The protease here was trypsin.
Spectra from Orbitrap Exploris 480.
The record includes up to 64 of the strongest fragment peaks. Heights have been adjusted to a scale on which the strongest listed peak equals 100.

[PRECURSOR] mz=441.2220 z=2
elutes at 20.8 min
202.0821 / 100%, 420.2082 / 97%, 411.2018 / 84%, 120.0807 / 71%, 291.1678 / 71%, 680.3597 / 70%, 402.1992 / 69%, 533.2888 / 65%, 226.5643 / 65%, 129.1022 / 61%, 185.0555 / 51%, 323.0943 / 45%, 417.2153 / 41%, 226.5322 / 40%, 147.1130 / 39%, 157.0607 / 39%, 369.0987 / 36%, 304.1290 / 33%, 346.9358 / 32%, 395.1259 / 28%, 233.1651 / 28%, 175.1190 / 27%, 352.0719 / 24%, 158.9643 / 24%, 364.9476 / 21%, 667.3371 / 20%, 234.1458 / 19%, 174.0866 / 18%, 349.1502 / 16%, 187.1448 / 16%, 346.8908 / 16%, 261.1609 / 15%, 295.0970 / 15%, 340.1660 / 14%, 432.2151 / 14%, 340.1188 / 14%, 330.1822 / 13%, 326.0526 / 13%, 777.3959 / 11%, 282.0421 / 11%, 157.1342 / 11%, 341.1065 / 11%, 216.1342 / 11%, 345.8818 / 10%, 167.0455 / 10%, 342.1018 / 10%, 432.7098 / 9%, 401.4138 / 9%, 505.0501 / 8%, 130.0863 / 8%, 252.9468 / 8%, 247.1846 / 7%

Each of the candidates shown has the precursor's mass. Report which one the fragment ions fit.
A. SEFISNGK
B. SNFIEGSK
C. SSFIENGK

Final answer: B, SNFIEGSK.

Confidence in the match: 0.99
Identified fragments: [(202.0821, "b2"), (420.2082, "y4"), (120.0807, "Imm-F"), (291.1678, "y3"), (680.3597, "y6"), (402.1992, "y4-18"), (533.2888, "y5"), (129.1022, "y1-18"), (185.0555, "b2-17"), (147.1130, "y1"), (233.1651, "internal FI-28"), (234.1458, "y2"), (174.0866, "a2"), (349.1502, "b3"), (261.1609, "internal FI"), (432.2151, "precursor-18^2"), (216.1342, "y2-18"), (432.7098, "precursor-17^2"), (130.0863, "y1-17")]